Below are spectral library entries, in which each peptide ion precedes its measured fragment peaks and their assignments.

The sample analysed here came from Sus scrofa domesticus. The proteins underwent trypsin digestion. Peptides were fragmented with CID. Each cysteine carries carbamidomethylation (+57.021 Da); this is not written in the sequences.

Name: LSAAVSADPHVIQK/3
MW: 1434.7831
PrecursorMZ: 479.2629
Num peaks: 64
72.080 23 imm. V
84.080 3 imm. K-NH3
86.095 100 imm. L/I
104.105 3
115.084 4
125.106 4
129.101 7 y1-H2O
130.085 4 y1-NH3
131.080 7 SA-CO internal
143.079 7
143.116 13 AV-CO internal
147.112 11 y1
155.116 6
159.075 8 SA internal
171.110 7 AV internal
173.127 30 a2
183.111 17 b2-H2O
185.092 2
187.105 4 VS internal
197.126 3
201.122 25 b2
230.112 12 SAA internal
235.117 5 PH internal
240.133 4
242.149 6 IQ internal
254.148 17 b3-H2O
258.144 4 y2-NH3
272.157 7 b3
274.102 5 SAD internal
275.169 7 y2
301.184 4
311.170 5
312.693 3 y5++
315.201 5 a4
329.180 9 SAAV internal
343.195 11 b4
361.220 48 y6++
373.170 5 VSAD internal
388.252 8 y3
418.732 3 y7++
424.254 3 b5-H2O
442.263 5 b5
454.252 6 y8++
471.271 7
473.262 4 precursor-H2O+++
473.598 5 precursor-H2O+++ M+1
481.112 3
487.320 4 y4
497.767 28 y9++
502.297 6
515.241 3
547.301 26 y10++
582.821 17 y11++
618.338 36 y12++
619.834 2
661.855 23 y13++
688.396 4
715.362 4 b8
721.431 18 y6
789.444 4
836.455 5 y7
907.499 5 y8
922.010 3
994.527 12 y9
Match confidence: 99%